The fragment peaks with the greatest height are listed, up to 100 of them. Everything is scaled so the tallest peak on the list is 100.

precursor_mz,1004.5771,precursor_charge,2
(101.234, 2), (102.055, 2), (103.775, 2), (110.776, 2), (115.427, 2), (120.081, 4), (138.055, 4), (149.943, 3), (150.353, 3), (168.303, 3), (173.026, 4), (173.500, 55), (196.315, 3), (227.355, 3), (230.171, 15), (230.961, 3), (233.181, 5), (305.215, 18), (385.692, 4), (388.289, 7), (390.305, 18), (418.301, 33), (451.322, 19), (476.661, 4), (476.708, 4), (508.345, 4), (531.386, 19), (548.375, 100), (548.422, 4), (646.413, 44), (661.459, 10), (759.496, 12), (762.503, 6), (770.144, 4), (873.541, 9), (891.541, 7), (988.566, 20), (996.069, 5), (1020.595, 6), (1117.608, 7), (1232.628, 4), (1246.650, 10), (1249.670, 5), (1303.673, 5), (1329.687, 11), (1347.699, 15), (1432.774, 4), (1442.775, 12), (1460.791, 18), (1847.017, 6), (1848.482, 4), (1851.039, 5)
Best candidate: [TMTpro]-LLDINDEETLPK[TMTpro]
Conf.: confident
Modified residues: a TMTpro tag on the N-terminus and a TMTpro tag on K12 | Calculated mass: 2007.1385 Da | Precursor error: +0.6 ppm | Intensity explained: 71% | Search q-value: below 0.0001 | Protein's organism: Mus musculus | Measured neutral mass: 2007.140 Da | Order not fixed by the main ion series: none
Peak labels:
102.055 → imm E
305.215 → whole tag
390.305 → a1
418.301 → b1
451.322 → y1
531.386 → b2
548.375 → y2
646.413 → b3
661.459 → y3
759.496 → b4
762.503 → y4
873.541 → b5
891.541 → y5
988.566 → b6
996.069 → precursor-NH3 2+
1020.595 → y6
1117.608 → b7
1232.628 → y8-NH3
1246.650 → b8
1249.670 → y8
1329.687 → b9-H2O
1347.699 → b9
1442.775 → b10-H2O
1460.791 → b10

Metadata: The sample was taken from Mus musculus. Protease used: trypsin. Instrument and fragmentation method: Orbitrap Fusion, HCD.